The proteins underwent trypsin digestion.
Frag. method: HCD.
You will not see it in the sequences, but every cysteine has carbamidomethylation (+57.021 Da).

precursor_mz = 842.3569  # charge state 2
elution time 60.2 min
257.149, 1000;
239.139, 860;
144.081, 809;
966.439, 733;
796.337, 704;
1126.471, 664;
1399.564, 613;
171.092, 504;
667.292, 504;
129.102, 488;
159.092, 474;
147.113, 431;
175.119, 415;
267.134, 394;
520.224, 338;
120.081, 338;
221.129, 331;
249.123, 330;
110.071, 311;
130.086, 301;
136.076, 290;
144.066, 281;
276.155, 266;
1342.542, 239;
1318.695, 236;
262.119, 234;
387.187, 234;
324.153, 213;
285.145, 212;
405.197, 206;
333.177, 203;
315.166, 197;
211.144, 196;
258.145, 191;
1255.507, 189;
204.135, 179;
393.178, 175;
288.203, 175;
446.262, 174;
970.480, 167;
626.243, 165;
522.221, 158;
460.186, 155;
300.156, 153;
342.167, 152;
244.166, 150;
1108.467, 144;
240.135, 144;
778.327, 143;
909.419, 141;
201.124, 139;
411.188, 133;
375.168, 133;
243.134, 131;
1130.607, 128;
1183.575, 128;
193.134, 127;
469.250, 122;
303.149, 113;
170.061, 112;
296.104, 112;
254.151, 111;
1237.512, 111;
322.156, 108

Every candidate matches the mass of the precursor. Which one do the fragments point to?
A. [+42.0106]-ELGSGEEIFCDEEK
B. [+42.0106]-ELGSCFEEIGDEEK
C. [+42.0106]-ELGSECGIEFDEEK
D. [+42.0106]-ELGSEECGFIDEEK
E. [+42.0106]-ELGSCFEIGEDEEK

C - [+42.0106]-ELGSECGIEFDEEK. Totals of matched b and y ions: 9 for A, 9 for B, 14 for C, 10 for D and 9 for E.

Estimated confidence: confident
Fragment assignments:
mz,ion
120.081,Imm-F
129.102,y1-H2O
130.086,y1-NH3
144.066,a1
147.113,y1
243.134,internal IE
257.149,a2
258.145,y2-H2O
267.134,b2-H2O
276.155,y2
285.145,b2
300.156,internal GIE
324.153,b3-H2O
342.167,b3
387.187,y3-H2O
405.197,y3
411.188,b4-H2O
460.186,internal ECGI
520.224,y4
667.292,y5
778.327,y6-H2O
796.337,y6
909.419,y7
966.439,y8
1108.467,y9-H2O
1126.471,y9
1237.512,y10-H2O
1255.507,y10
1342.542,y11
1399.564,y12